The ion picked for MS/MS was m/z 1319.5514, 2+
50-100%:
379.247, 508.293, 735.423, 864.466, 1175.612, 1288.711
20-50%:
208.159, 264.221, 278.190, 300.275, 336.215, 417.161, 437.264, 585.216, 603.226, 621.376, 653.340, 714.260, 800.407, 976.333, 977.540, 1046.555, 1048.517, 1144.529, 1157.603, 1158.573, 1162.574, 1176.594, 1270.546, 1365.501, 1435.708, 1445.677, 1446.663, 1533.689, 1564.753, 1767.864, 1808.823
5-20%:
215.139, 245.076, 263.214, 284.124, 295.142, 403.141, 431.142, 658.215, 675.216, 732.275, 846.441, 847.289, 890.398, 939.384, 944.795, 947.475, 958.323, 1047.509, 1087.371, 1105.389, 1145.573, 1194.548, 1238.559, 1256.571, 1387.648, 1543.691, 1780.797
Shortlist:
  ATEDGEEDEEM[Oxidation]IES[Phospho]IENLEDLK[Label:2H(4)], 0.90
Elemental formula: C103H161[2H]4N24O52PS; Explained intensity: 61%; Backbone bonds with an ion: 15 of 21; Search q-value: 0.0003; Protein: DNA replication licensing factor MCM2 (MCM2, P49736); Protein's organism: Homo sapiens; Neutral mass: 2637.088 Da
Explained peaks:
  245.076 ED internal
  264.221 y2
  284.124 b3-H2O
  379.247 y3
  417.161 b4
  431.142 EDGE internal
  508.293 y4
  585.216 b6-H2O
  603.226 b6
  621.376 y5
  714.260 b7-H2O
  732.275 b7
  735.423 y6
  846.441 y7-H2O
  847.289 b8
  864.466 y7
  958.323 b9-H2O
  976.333 b9
  977.540 y8
  1046.555 y9-H3PO4
  1087.371 b10-H2O
  1105.389 b10
  1144.529 y9
  1175.612 y10-H3PO4
  1256.571 y10-NH3
  1270.546 precursor-H3PO4 2+
  1288.711 y11-H3PO4
  1365.501 b12
  1435.708 y12-H3PO4
  1533.689 y12
  1564.753 y13-H3PO4
  1808.823 y15-H3PO4

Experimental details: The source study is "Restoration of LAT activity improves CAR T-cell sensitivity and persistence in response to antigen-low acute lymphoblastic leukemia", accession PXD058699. Derived from Homo sapiens. Recorded for this sample: strain: Jurkat (CD22BBz CAR clone) co-incubated with NALM6; material: cells; time: 15 min co-incubation; extract: phosphopeptides (TiO2 and Fe-NTA enrichment); fraction: high pH fraction 5. Protease for the digest: trypsin. Precursors were fragmented using HCD; instrument: Q Exactive HF-X.